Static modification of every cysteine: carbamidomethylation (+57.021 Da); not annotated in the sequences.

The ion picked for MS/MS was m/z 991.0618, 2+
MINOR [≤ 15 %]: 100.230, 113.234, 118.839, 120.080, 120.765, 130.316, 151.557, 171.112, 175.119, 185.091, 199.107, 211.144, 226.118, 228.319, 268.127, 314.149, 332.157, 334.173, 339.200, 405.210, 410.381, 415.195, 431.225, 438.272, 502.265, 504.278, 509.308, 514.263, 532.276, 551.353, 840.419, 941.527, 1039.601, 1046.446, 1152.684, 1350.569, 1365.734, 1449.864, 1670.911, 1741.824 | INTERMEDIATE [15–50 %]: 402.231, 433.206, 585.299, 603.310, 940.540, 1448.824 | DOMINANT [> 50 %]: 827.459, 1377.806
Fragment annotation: immonium F = 120.080, a2 = 171.112, internal-PS = 185.091, b2 = 199.107, internal-IP = 211.144, internal-PQ = 226.118, b3-H2O = 268.127, internal-PSF-H2O = 314.149, internal-PSF = 332.157, internal-SFV = 334.173, internal-PQL = 339.200, y4 = 402.231, a4 = 405.210, b4-H2O = 415.195, internal-PSFV = 431.225, b4 = 433.206, internal-PQLV = 438.272, internal-PSFVA = 502.265, a5 = 504.278, b5-H2O = 514.263, b5 = 532.276, internal-PQLVI = 551.353, b6-H2O = 585.299, b6 = 603.310, y8 = 827.459, y9 = 940.540, y10 = 1039.601, y11 = 1152.684, y13 = 1377.806, y14 = 1448.824
Peptide: TPSFVAPQLVIPLTNPASK isolated at M+1 (prob. 99%)
PTMs: none; Matched intensity: 82%; Protein: Enhancer of mRNA-decapping protein 4 C-terminal domain-containing protein (DDB_G0288241, Q54J96); Protein positions: 865-883; Species: Dictyostelium discoideum; Neutral mass: 1980.109 Da (M+1 peak)

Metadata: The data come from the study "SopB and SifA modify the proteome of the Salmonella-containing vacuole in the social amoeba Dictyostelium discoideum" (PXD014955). Species listed for the study: Dictyostelium discoideum and Salmonella enterica subsp. enterica serovar Typhimurium str. 14028S. Experimental condition: fraction: gel slice 2. The protease here was trypsin. The instrument in this experiment was Q Exactive; ions were fragmented by HCD.